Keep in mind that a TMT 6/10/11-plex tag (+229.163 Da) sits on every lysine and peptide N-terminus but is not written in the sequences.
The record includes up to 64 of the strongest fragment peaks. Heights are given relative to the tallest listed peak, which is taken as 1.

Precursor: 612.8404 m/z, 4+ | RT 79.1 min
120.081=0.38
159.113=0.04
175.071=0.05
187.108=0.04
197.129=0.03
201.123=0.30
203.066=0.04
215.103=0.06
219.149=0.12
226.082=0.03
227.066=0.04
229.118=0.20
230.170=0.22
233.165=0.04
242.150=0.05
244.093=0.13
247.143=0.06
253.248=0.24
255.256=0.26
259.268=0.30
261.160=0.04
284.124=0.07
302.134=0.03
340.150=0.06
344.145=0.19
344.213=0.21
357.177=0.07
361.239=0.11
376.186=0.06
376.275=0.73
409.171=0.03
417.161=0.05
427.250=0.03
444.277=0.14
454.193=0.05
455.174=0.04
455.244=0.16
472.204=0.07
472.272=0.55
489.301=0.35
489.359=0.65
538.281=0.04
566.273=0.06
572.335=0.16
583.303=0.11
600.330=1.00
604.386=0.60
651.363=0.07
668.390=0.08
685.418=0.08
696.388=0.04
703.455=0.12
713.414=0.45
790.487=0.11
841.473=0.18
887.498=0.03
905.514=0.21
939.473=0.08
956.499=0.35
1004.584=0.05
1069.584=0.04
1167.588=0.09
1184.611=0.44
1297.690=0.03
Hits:
1) NQQLQDLDLFVN[Deamidated]SVDLK | tentative, 50%
2) NQQLQDLDIFVN[Deamidated]SVDIK | tentative, 50%
Observed mass: 2447.332 Da
What each peak is under the best match: 120.081 immonium F, 159.113 int(SV-CO), 175.071 int(N[Deamidated]S-CO), 187.108 int(SV), 201.123 int(DL-CO), 203.066 int(N[Deamidated]S), 215.103 int(VN[Deamidated]), 219.149 int(FV-CO), 229.118 int(DL), 230.170 cleaved tag, 233.165 int(LF-CO), 242.150 int(QL), 244.093 int(QD), 247.143 int(FV), 261.160 int(LF), 284.124 int(VN[Deamidated]S-H2O), 302.134 int(VN[Deamidated]S), 344.145 int(DLD), 344.213 b1, 357.177 int(LQD), 376.186 int(DLF), 376.275 y1, 417.161 int(N[Deamidated]SVD), 444.277 a2, 455.244 b2-NH3, 472.204 int(QDLD), 472.272 b2, 489.359 y2, 572.335 a3, 583.303 b3-NH3, 600.330 b3, 604.386 y3, 685.418 a4, 696.388 b4-NH3, 703.455 y4, 713.414 b4, 790.487 y5, 841.473 b5, 887.498 y6-H2O, 905.514 y6, 939.473 b6-NH3, 956.499 b6, 1004.584 y7, 1069.584 b7, 1167.588 b8-NH3, 1184.611 b8, 1297.690 b9

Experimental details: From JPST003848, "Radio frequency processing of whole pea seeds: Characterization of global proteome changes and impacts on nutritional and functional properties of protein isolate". The sample comes from Lathyrus oleraceus subsp. oleraceus. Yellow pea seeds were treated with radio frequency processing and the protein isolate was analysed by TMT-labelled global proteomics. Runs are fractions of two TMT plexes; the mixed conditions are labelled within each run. Cleavage enzyme: trypsin. Instrument | Q Exactive.